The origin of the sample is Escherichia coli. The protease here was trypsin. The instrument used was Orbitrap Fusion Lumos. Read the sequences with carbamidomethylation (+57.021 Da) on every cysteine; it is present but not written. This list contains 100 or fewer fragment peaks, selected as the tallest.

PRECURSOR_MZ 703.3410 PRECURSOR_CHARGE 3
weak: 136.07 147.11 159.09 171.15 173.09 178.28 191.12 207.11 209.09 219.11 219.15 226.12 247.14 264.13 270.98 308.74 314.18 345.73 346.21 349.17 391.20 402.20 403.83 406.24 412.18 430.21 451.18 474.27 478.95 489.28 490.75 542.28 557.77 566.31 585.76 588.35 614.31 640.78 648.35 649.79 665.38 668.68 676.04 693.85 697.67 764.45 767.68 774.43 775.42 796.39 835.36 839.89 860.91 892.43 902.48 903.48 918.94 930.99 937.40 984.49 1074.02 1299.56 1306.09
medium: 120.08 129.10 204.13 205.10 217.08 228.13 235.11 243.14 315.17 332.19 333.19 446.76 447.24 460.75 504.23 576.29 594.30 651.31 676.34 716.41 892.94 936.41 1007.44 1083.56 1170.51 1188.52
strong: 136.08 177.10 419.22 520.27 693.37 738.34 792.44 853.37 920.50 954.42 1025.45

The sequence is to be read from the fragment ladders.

The precursor sits at m/z 703.3410 with charge 3+, so the neutral mass is 2107.001 Da.

Reading from the C-terminal end, the y series starts at water plus a proton (19.018):
y1 147.11: +128.09 = K
y2 204.13: +57.02 = G
y3 332.19: +128.06 = Q
y4 419.22: +87.03 = S
y5 520.27: +101.05 = T
y6 651.31: +131.04 = M
y7 738.34: +87.03 = S
y8 853.37: +115.03 = D
y9 954.42: +101.05 = T
y10 1025.45: +71.03 = A
y11 1188.52: +163.07 = Y
Mass difference, last y ion to MH+: 919.49 = a stretch of undetermined residues

The b-ion series, read from the N-terminus, with a start of 1.007 (one proton):
b2 205.10: +204.09 = a gap consistent with F + G
b4 447.24: +242.14 = a gap consistent with E + L/I, or K + N
b5 594.30: +147.06 = F
b6 693.37: +99.07 = V
b7 792.44: +99.07 = V
b8 920.50: +128.06 = Q
b9 1083.56: +163.06 = Y

Sequence with mass gaps: [gap 204.09][gap 242.14]FVVQYATDSMTSQGK.

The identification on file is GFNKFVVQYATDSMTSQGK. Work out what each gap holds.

204.09: GF, 204.090 by calculation
242.14: NK, 242.138 by calculation
Peptide mass: 2107.004 Da (calculated).

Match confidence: confident
Marked peaks: imm. F (120.08); y1-H2O+ (129.10); imm. Y (136.08); y1+ (147.11); int(AT) (173.09); a2+ (177.10); y2+ (204.13); b2+ (205.10); int(YA-CO) (207.11); int(TD) (217.08); int(FV-CO) (219.15); int(VQ) (228.13); int(YA) (235.11); int(NK) (243.14); int(FV) (247.14); y3-H2O+ (314.18); y3-NH3+ (315.17); y3+ (332.19); int(FVV) (346.21); int(VQY) (391.20); y4-NH3+ (402.20); y4+ (419.22); b4-NH3+ (430.21); b4+ (447.24); int(YATD) (451.18); b8++ (460.75); int(FVVQ) (474.27); int(NKFV) (489.28); y10-H2O++ (504.23); y5+ (520.27); b9++ (542.28); a5+ (566.31); b5-H2O+ (576.29); y11-H2O++ (585.76); b5+ (594.30); y12-H2O++ (649.79); y6+ (651.31); a6+ (665.38); b6-NH3+ (676.34); b6+ (693.37); prec-NH3+++ (697.67); y7+ (738.34); a7+ (764.45); b7-H2O+ (774.43); b7-NH3+ (775.42); b7+ (792.44); y8-H2O+ (835.36); y8+ (853.37); b8-H2O+ (902.48); b8-NH3+ (903.48); b8+ (920.50); y9-H2O+ (936.41); y9-NH3+ (937.40); y9+ (954.42); y10-H2O+ (1007.44); y10+ (1025.45); b9+ (1083.56); y11-H2O+ (1170.51); y11+ (1188.52); y12-NH3+ (1299.56)